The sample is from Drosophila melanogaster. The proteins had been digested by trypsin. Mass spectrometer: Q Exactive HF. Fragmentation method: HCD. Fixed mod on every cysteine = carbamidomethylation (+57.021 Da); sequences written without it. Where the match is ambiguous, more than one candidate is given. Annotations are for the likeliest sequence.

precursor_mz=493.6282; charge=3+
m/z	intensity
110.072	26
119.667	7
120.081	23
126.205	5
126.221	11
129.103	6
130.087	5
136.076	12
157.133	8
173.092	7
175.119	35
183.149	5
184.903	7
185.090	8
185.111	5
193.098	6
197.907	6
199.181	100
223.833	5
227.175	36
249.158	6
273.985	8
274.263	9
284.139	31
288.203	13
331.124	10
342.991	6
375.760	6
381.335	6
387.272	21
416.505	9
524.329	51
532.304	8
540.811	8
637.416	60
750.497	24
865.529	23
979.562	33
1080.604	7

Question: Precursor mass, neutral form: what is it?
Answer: With 1.00728 as the proton mass, (m/z − 1.00728) × 3 = 1477.863 Da.

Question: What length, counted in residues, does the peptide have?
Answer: Its length is 13 residues.

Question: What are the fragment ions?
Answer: 110.072: immonium H | 173.092: int(AT) | 175.119: y1 | 199.181: a2 | 227.175: b2 | 288.203: y2 | 331.124: int(TND) | 387.272: y3 | 524.329: y4 | 532.304: y9-NH3++ | 540.811: y9++ | 637.416: y5 | 750.497: y6 | 865.529: y7 | 979.562: y8 | 1080.604: y9

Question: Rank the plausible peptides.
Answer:
* LLATTNDILHVIR (firm)

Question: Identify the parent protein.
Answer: RE10908p (Dmel\CG8613, Q5BIA9), residues 495 to 507 (not unique: other genes encoding it, 1).

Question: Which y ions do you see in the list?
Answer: y1, y2, y3, y4, y5, y6, y7, y8 and y9.

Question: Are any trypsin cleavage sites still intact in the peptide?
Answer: Missed cleavages: none.

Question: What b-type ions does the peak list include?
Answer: b2.